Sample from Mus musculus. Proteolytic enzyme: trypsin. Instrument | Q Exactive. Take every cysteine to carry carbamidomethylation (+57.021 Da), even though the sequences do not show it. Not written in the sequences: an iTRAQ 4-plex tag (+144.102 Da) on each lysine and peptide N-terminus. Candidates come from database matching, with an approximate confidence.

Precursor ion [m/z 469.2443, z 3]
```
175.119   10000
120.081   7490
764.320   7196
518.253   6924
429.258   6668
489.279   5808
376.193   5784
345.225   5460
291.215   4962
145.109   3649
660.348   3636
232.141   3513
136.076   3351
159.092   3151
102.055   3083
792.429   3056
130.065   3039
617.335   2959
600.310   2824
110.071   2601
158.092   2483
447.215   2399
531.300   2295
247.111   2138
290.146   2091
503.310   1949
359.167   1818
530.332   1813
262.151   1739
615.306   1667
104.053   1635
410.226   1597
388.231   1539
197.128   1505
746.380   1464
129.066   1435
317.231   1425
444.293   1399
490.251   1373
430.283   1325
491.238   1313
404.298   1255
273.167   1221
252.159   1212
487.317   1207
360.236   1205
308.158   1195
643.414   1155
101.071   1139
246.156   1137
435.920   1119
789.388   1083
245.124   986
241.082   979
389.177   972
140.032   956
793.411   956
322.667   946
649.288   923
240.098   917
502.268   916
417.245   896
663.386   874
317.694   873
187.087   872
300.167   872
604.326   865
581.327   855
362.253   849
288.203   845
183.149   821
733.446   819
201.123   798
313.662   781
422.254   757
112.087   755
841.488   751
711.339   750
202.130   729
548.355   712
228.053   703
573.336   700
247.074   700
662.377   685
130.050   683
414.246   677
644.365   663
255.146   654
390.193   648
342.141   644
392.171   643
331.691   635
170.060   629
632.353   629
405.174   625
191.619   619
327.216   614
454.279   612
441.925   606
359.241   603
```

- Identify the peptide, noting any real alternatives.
  SIWEEQINSR, confident

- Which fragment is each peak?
  immonium Q at 101.071 | immonium E at 102.055 | immonium R-NH3 at 112.087 | cleaved tag at 145.109 | y1-NH3 at 158.092 | immonium W at 159.092 | y1 at 175.119 | b1 at 232.141 | y2-NH3 at 245.124 | y2 at 262.151 | y5-H2O^2 at 300.167 | a2 at 317.231 | b2-H2O at 327.216 | b2 at 345.225 | y3-NH3 at 359.167 | y3 at 376.193 | y4 at 489.279 | a3 at 503.310 | b3 at 531.300 | y5-NH3 at 600.310 | y5 at 617.335 | a4 at 632.353 | b4 at 660.348 | y6 at 746.380 | b5 at 789.388